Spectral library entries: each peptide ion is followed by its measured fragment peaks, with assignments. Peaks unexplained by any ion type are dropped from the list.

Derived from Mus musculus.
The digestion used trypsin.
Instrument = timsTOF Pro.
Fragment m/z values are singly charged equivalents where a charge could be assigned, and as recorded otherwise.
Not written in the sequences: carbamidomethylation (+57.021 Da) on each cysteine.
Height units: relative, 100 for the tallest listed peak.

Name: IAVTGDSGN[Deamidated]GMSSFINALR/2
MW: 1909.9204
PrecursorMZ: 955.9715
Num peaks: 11
586.3569 20 y5
733.4423 20 y6
805.8708 17 y16-NH3 2+
820.4612 42 y7
890.9243 27 y18-NH3 2+
907.4983 45 y8
1210.5961 22 y11
1267.5918 18 y12
1354.6218 31 y13
1526.7006 19 y15
1627.7443 100 y16
P(correct): 95%